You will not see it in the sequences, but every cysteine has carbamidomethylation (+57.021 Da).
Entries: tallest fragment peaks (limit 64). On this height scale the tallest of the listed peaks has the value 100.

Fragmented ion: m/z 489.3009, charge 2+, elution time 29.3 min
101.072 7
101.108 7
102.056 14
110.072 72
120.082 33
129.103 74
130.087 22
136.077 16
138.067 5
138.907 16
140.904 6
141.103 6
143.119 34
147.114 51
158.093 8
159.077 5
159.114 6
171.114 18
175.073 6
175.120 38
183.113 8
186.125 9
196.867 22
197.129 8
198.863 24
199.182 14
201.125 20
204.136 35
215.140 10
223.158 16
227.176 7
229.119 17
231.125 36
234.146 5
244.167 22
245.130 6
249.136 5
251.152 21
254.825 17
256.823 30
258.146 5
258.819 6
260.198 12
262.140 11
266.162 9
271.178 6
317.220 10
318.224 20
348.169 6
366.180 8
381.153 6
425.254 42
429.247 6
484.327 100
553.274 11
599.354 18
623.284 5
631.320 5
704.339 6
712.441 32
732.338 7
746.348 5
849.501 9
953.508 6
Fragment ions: 175.120 [y(1) +R]; 484.327 [y(4) +PVL]; 599.354 [y(5) +D]; 712.441 [y(6) +L]; 849.501 [y(7) +H]; 425.254 [y(7)²⁺]; 266.162 [b(2) +KH]; 158.093 [y(1)-NH3]; 271.178 [y(2)-NH3]; 249.136 [b(2)-NH3]; 101.108 [a(1)]; 366.180 [HLD internal]; 110.072 [imm. H]
Possible peptides:
#1 KHLDPVLR	0.99
Formula: C44H76N14O11
Calculated monoisotopic mass: 976.5818 Da
Share of listed intensity explained: 31%
Backbone bonds with an ion: 5 of 7
Source protein: Multiple drug resistance-associated protein-like transporter 1 (MLT1, Q5A762)
Neutral mass: 976.587 Da

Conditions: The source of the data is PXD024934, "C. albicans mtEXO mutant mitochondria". Derived from Candida albicans. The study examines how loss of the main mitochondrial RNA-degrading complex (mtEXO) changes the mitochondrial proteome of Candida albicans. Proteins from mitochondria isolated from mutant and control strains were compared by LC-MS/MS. Sample details: material: isolated mitochondria; extract: FASP trypsin digest. Proteins were proteolysed with trypsin. MS2 spectra: HCD, acquired on LTQ Orbitrap Elite.